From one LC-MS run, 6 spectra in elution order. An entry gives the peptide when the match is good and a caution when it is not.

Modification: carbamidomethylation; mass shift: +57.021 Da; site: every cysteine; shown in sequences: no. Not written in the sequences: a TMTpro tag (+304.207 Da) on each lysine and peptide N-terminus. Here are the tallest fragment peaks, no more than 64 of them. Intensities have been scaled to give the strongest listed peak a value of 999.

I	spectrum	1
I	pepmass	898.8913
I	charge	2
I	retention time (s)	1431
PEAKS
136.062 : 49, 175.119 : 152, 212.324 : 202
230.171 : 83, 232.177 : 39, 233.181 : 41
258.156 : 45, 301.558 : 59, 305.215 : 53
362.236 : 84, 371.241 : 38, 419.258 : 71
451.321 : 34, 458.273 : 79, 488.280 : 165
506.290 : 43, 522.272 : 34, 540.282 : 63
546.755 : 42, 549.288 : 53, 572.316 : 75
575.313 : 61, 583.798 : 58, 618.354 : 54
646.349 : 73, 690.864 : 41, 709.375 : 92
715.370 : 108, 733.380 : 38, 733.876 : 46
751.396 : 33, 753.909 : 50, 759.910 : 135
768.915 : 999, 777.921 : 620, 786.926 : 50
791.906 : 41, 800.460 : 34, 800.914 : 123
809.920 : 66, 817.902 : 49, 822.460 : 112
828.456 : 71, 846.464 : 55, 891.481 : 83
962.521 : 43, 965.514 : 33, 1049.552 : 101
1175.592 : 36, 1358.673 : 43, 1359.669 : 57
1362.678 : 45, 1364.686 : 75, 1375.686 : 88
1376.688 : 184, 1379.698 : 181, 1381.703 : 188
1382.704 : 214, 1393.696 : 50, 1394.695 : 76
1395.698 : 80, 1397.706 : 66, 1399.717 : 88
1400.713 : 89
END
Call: GGSS(+79.97)ASLHNS(+79.97)LM(+15.99)R - 0.60; or GGSSAS(+79.97)LHNS(+79.97)LM(+15.99)R - 0.20; or GGS(+79.97)SASLHNS(+79.97)LM(+15.99)R - 0.10
Species: Mus musculus | Measured neutral mass: 1795.768 Da
Fragment annotation for the leading candidate: 175.12 y1, 258.16 y2-CH4SO, 305.22 tag ion, 362.24 b1, 371.24 y3-CH4SO, 419.26 b2, 488.28 b3-H2O, 506.29 b3, 549.29 b9-H3PO4^2, 575.31 b4-H3PO4, 646.35 b5-H3PO4, 733.38 b6-H3PO4, 846.46 b7-H3PO4

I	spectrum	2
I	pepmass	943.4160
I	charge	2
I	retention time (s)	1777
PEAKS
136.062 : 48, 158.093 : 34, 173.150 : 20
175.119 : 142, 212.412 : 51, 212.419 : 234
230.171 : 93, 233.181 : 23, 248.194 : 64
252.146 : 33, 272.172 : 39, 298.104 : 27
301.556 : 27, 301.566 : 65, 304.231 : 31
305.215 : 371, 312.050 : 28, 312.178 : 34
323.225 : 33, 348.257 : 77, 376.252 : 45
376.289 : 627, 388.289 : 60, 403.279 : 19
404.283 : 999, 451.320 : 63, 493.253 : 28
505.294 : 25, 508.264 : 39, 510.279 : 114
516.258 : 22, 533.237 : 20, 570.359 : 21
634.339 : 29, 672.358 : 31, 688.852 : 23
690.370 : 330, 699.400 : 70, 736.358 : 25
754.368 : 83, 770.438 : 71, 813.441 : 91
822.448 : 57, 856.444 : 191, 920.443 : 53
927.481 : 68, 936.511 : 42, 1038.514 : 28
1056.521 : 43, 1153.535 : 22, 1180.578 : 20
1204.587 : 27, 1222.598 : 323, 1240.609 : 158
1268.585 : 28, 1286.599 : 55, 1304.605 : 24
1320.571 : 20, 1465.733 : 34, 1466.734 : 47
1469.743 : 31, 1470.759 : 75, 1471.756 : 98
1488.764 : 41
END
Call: VPS(+79.97)EAPS(+79.97)PM(+15.99)PTHR - 0.99
Mods: phosphorylation on S3, phosphorylation on S7 and oxidation on M9 | Monoisotopic mass: 1884.8167 Da | Precursor mass error: +0.4 ppm | Matched intensity: 52% | Cleavages seen: 5 of 12 | Species: Mus musculus | Measured neutral mass: 1884.817 Da
Fragment annotation: 158.09 y1-NH3, 175.12 y1, 305.22 tag ion, 312.18 y2, 376.29 a1, 404.28 b1, 493.25 y4-NH3, 510.28 y4, 570.36 b3-H3PO4, 690.37 y6-CH4SO, 699.40 b4-H3PO4, 736.36 y6-H2O, 754.37 y6, 770.44 b5-H3PO4, 920.44 y8-H3PO4

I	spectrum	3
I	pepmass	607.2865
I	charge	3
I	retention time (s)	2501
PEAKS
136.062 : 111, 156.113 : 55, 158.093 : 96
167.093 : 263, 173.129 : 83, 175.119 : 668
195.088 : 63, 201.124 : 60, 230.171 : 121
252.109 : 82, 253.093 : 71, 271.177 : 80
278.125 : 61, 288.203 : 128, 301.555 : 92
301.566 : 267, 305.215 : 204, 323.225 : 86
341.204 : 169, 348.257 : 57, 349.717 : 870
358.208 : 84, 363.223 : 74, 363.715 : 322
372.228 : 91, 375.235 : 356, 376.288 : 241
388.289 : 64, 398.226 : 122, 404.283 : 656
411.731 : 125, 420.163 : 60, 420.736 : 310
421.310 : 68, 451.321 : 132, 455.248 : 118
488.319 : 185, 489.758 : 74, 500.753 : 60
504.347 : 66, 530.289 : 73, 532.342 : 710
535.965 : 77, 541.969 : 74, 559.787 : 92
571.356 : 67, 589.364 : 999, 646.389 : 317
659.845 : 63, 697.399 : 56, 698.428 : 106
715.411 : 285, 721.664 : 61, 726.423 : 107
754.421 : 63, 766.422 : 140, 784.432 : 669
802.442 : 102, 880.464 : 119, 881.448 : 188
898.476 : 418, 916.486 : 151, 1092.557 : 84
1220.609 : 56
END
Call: VQGHNS(+79.97)SGT(+79.97)LSIR - 0.70; or VQGHNS(+79.97)S(+79.97)GTLSIR - 0.25
Species: Mus musculus | Measured neutral mass: 1818.838 Da
Fragment annotation for the leading candidate: 158.09 y1-NH3, 167.09 internal GH-CO, 173.13 internal LS-CO, 175.12 y1, 195.09 internal GH, 201.12 internal LS, 252.11 internal HN, 271.18 y2-NH3, 288.20 y2, 305.22 tag ion, 358.21 y3-NH3, 363.72 b4^2, 375.24 y3, 376.29 a1, 404.28 b1, 411.73 b5-H2O^2, 420.74 b5^2, 455.25 b6-H3PO4^2, 488.32 y4, 504.35 a2, 532.34 b2, 571.36 b3-H2O, 589.36 b3, 698.43 a4, 715.41 y7-H3PO4, 726.42 b4

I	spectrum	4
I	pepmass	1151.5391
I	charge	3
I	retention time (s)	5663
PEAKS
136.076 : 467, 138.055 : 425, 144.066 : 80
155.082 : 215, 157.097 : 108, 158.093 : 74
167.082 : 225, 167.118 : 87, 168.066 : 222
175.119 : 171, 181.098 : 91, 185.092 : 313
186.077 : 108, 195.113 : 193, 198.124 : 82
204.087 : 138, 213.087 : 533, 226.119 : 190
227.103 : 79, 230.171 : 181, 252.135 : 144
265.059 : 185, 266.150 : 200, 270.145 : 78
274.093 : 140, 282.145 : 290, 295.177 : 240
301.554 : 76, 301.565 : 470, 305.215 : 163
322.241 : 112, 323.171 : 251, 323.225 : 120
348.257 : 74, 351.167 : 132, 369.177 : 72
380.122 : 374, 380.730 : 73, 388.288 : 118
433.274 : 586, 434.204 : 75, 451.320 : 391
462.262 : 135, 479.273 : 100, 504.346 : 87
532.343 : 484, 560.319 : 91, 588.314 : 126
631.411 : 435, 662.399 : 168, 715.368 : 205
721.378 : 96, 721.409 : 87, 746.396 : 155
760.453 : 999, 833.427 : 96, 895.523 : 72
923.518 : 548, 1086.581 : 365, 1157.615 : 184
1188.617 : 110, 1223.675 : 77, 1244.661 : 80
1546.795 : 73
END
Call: QVVEYYASQGISPGAPRPSTPAM(+15.99)T(+79.97)PSPS(+79.97)P - 0.25; or QVVEYYASQGIS(+79.97)PGAPRPSTPAM(+15.99)TPSPS(+79.97)P - 0.20; or QVVEYYASQGISPGAPRPST(+79.97)PAM(+15.99)TPSPS(+79.97)P - 0.20; or QVVEYYASQGISPGAPRPS(+79.97)TPAM(+15.99)TPSPS(+79.97)P - 0.05
Measured neutral mass: 3451.595 Da
Fragment annotation for the leading candidate: 136.08 imm(Y), 155.08 internal PG, 185.09 y2-H3PO4, 226.12 internal PGA, 252.14 internal TPA-H2O, 265.06 y2-H2O, 270.15 internal TPA, 282.15 y3-H3PO4, 305.22 tag ion, 323.17 internal PGAP, 369.18 y4-H3PO4, 380.12 y3, 433.27 b1, 479.27 internal PGAPR, 504.35 a2, 532.34 b2, 631.41 b3, 760.45 b4, 895.52 a5, 923.52 b5, 1086.58 b6, 1157.62 b7, 1188.62 b20-NH3^2, 1244.66 b8

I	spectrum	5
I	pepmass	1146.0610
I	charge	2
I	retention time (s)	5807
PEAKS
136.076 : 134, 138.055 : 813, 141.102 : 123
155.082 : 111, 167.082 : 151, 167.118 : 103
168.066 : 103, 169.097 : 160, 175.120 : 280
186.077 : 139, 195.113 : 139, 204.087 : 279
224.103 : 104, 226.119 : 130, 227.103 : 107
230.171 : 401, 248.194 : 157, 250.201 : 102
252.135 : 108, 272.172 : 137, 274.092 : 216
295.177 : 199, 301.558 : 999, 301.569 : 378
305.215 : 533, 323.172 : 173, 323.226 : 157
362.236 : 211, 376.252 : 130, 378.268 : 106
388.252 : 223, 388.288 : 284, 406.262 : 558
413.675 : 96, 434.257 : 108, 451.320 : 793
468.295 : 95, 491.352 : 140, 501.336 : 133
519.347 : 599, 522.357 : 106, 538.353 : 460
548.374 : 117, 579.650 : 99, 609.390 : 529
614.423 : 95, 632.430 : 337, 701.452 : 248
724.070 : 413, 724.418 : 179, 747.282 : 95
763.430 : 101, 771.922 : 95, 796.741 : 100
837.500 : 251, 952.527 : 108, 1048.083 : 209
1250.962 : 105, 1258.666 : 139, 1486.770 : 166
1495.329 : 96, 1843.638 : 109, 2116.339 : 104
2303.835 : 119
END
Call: TLLS(+79.97)T(+79.97)SGGSADIDASK - 0.35; or TLLS(+79.97)TS(+79.97)GGSADIDASK - 0.30; or TLLS(+79.97)TSGGS(+79.97)ADIDASK - 0.25; or TLLST(+79.97)S(+79.97)GGSADIDASK - 0.05
Species: Mus musculus | Measured neutral mass: 2290.107 Da
Fragment annotation for the leading candidate: 305.22 tag ion, 378.27 a1, 406.26 b1, 451.32 y1, 491.35 a2, 501.34 b2-H2O, 519.35 b2, 538.35 y2, 609.39 y3, 614.42 b3-H2O, 632.43 b3, 701.45 b4-H3PO4, 724.42 y4, 837.50 y5, 952.53 y6

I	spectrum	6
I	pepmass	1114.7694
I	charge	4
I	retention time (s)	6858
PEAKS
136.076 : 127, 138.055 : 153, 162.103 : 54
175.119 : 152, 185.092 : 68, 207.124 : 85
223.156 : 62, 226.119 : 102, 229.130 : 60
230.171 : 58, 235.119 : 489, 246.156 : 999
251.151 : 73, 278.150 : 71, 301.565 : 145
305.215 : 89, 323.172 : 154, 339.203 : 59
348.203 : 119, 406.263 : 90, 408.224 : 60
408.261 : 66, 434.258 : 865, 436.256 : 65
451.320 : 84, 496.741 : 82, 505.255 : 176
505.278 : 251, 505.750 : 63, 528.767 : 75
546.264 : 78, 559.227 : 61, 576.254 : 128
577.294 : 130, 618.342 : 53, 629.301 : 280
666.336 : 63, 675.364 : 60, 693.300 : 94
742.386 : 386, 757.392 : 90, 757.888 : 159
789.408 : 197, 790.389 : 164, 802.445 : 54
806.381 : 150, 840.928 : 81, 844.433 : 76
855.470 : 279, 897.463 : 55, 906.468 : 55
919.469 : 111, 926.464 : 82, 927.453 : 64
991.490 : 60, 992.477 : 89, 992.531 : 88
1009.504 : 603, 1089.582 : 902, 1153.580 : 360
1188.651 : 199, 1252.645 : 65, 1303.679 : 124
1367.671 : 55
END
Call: EPSGNHT(+79.97)PPQLS(+79.97)PSLSQSTYTTGGSLDVPHIIM(+15.99)QGDAR - 0.35; or EPSGNHT(+79.97)PPQLSPSLSQSTYTTGGS(+79.97)LDVPHIIM(+15.99)QGDAR - 0.10; or EPSGNHT(+79.97)PPQLSPSLSQS(+79.97)TYTTGGSLDVPHIIM(+15.99)QGDAR - 0.10; or EPSGNHT(+79.97)PPQLSPSLS(+79.97)QSTYTTGGSLDVPHIIM(+15.99)QGDAR - 0.10
Measured neutral mass: 4455.048 Da
Fragment annotation for the leading candidate: 136.08 imm(Y), 175.12 y1, 185.09 internal PS, 207.12 internal PH-CO, 223.16 internal HI-CO, 226.12 internal PQ, 229.13 y2-NH3, 235.12 internal PH, 246.16 y2, 251.15 internal HI, 305.22 tag ion, 323.17 internal PPQ, 339.20 internal PQL, 348.20 internal PHI, 406.26 a1, 434.26 b1, 436.26 internal PPQL, 505.26 b7-H3PO4^2, 528.77 y9^2, 546.26 y5, 577.29 y10^2, 618.34 b3, 629.30 y6-CH4SO, 666.34 b10-H3PO4^2, 675.36 b4, 693.30 y6, 742.39 y7-CH4SO, 789.41 b5, 806.38 y7, 855.47 y8-CH4SO, 919.47 y8, 926.46 b6, 992.53 y9-CH4SO, 1009.50 b7-H3PO4, 1089.58 y10-CH4SO, 1153.58 y10, 1188.65 y11-CH4SO, 1252.65 y11, 1303.68 y12-CH4SO, 1367.67 y12

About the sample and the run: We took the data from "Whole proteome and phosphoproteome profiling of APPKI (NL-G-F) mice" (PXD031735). The sample was sourced from Mus musculus. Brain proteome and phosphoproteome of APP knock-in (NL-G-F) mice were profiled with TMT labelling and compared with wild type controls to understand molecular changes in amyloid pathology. Experimental condition: material: brain. Proteolysis: trypsin. Instrument used: Q Exactive HF. Fragmentation used: HCD.